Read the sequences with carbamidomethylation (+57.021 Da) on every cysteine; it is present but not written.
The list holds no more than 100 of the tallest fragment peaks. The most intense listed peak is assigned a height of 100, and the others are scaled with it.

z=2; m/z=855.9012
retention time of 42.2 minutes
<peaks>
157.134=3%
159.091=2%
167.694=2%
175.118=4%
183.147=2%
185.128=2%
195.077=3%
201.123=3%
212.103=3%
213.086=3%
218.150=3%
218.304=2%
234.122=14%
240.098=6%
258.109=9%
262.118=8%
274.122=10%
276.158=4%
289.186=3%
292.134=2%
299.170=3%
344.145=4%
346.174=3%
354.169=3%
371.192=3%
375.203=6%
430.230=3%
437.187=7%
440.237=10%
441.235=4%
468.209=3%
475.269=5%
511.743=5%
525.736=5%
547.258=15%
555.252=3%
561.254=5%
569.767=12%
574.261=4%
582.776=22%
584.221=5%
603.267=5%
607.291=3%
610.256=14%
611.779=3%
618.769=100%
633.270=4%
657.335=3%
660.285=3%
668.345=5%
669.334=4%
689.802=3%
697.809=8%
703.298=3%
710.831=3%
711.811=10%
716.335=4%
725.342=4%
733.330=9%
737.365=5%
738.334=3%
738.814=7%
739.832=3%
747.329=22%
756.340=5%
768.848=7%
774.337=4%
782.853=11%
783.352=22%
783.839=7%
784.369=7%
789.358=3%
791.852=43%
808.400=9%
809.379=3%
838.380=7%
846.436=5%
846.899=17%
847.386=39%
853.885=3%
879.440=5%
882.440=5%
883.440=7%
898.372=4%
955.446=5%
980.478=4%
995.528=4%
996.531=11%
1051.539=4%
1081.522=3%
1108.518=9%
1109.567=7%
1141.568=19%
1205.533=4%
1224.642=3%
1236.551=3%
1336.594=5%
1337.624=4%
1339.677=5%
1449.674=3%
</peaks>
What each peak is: 218.15 [y2 +AK], 289.19 [y3 +A], 475.27 [y4 +W], 898.37 [y8], 1108.52 [y10 +PL], 611.78 [y11^2 +N], 1336.59 [y12 +N], 1449.67 [y13 +I], 725.34 [y13^2], 262.12 [b2 +NF], 375.20 [b3 +I], 201.12 [y2-NH3], 1205.53 [y11-NH3], 603.27 [y11-NH3^2], 660.29 [y12-NH3^2], 716.34 [y13-H2O^2], 234.12 [a2], 846.90 [prec-H2O^2], 847.39 [prec-NH3^2], 159.09 [W immonium]
Suggested sequence: NFINNPLAQADWAAK + a calcium ion in place of two protons (+37.947 Da) (site open) (prob. 75%)
Precursor neutral mass: 1709.788 Da

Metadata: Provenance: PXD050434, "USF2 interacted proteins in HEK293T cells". Sample species: Homo sapiens. Sample conditions: strain: HEK293T; material: cells; genotype: overexpression of GFP-USF2; treatment: GFP-Trap pull-down (bait GFP-USF2); extract: GFP-Trap eluate. Proteolysis: trypsin. The mass spectrometer used was Orbitrap Exploris 240, with HCD as the fragmentation method.